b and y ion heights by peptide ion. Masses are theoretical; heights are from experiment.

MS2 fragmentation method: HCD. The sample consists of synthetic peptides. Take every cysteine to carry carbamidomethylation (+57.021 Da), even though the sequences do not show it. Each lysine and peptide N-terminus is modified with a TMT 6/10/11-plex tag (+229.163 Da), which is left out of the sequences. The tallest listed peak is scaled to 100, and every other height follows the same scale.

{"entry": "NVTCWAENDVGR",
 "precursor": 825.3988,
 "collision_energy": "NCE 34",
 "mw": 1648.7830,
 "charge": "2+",
 "peakList": {"331.209": [100, "y3"],"344.213": [48, "b1"],"704.360": [28, "b4"],"443.282": [27, "b2"],"1319.589": [26, "b9"],"175.119": [25, "y1"],"1207.516": [21, "y10"],"544.329": [18, "b3"],"890.439": [16, "b5"],"961.476": [16, "b6"],"560.279": [15, "y5"],"1090.519": [12, "b7"],"760.358": [10, "y7"],"946.438": [10, "y8"],"232.140": [9, "y2"],"1106.468": [9, "y9"],"1306.584": [9, "y11"],"1475.679": [6, "b11"],"446.236": [5, "y4"],"689.321": [5, "y6"],"1204.562": [3, "b8"]}}

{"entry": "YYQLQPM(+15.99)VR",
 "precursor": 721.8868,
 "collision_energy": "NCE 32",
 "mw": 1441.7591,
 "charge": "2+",
 "peakList": {"925.498": [100, "b5"],"393.234": [48, "b1"],"684.355": [42, "b3"],"175.119": [38, "y1"],"797.440": [37, "b4"],"556.297": [22, "b2"],"1050.540": [16, "y8"],"518.276": [12, "y4"],"274.187": [11, "y2"],"887.477": [10, "y7"],"646.334": [6, "y5"],"759.418": [6, "y6"],"1022.551": [4, "b6"],"1169.586": [3, "b7"]}}

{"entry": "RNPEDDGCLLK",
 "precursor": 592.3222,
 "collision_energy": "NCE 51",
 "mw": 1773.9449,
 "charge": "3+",
 "peakList": {"376.276": [100, "y1"],"489.360": [56, "y2"],"421.222": [37, "b5++"],"193.639": [33, "b1++"],"478.735": [33, "b6++"],"386.271": [27, "b1"],"841.437": [22, "b5"],"956.464": [18, "b6"],"250.661": [16, "b2++"],"363.708": [15, "b4++"],"602.444": [13, "y3"],"500.314": [11, "b2"],"507.246": [9, "b7++"],"1013.485": [8, "b7"],"726.410": [6, "b4"],"299.187": [5, "b3++"],"587.261": [4, "b8++"],"819.496": [3, "y5"],"597.367": [1, "b3"]}}

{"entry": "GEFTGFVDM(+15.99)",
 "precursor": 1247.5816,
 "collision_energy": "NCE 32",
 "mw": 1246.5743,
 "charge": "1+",
 "peakList": {"868.440": [100, "b6"],"1082.536": [99, "b8"],"721.372": [56, "b5"],"967.509": [50, "b7"],"664.350": [46, "b4"],"416.234": [42, "b2"],"563.303": [42, "b3"],"287.192": [7, "b1"],"281.080": [4, "y2"],"380.149": [2, "y3"]}}

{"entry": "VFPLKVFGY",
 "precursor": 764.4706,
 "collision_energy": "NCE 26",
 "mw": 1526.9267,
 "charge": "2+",
 "peakList": {"645.423": [100, "b7++"],"1052.634": [96, "y7"],"1199.703": [94, "y8"],"571.889": [68, "b6++"],"329.239": [66, "b1"],"476.307": [60, "b2"],"673.934": [41, "b8++"],"522.354": [24, "b5++"],"600.355": [11, "y8++"],"842.497": [9, "y5"],"526.821": [6, "y7++"],"686.444": [6, "b4"]}}

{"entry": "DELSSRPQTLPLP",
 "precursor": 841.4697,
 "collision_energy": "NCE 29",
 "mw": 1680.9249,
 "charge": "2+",
 "peakList": {"783.938": [100, "b12++"],"678.870": [26, "b10++"],"727.396": [21, "b11++"],"1356.732": [10, "b10"],"326.207": [9, "y3"],"345.197": [9, "b1"],"622.328": [9, "b9++"],"116.071": [6, "y1"],"474.240": [6, "b2"],"1095.616": [5, "y10"],"1208.700": [4, "y11"],"1337.742": [4, "y12"],"571.804": [3, "b8++"],"587.324": [3, "b3"],"674.356": [3, "b4"],"917.489": [3, "b6"],"765.451": [2, "y7"],"439.292": [1, "y4"]}}

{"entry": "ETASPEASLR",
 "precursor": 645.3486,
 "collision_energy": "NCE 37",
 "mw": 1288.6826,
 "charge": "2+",
 "peakList": {"618.330": [100, "b4"],"175.119": [61, "y1"],"931.484": [58, "y9"],"446.272": [57, "y4"],"844.425": [55, "b6"],"359.213": [40, "b1"],"531.298": [35, "b3"],"672.367": [29, "y6"],"915.462": [28, "b7"],"1002.494": [28, "b8"],"460.260": [24, "b2"],"830.437": [24, "y8"],"759.400": [21, "y7"],"1115.578": [18, "b9"],"288.203": [7, "y2"],"375.235": [5, "y3"],"575.315": [2, "y5"],"715.382": [2, "b5"],"336.687": [1, "y6++"]}}